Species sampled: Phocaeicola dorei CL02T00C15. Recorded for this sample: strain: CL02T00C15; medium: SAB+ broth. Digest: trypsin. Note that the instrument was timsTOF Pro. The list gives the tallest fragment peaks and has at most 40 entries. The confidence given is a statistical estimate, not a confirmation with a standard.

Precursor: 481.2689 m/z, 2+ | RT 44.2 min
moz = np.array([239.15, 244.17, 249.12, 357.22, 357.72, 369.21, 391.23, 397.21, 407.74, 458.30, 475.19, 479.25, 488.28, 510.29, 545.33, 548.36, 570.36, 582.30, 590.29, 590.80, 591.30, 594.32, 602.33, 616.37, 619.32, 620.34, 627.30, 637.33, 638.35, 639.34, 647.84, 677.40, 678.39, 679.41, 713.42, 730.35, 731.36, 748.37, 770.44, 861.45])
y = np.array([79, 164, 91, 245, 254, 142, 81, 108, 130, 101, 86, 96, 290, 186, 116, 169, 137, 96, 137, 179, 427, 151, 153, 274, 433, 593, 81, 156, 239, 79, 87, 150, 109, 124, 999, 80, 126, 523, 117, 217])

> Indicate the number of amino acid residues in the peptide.
Residue count: 9.

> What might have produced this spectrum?
FTPADILGK
P(correct): 98%
Alternative assignments: n/a

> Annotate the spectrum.
  249.12 b2
  357.22 y7^2
  397.21 internal PADI
  407.74 y8^2
  510.29 internal PADIL
  545.33 y5
  616.37 y6
  713.42 y7

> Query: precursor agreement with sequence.
Computed m/z 481.2713, giving -5.0 ppm error.

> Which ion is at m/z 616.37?
m/z 616.37 represents y6, namely the last 6 residues (ADILGK), charge 1+.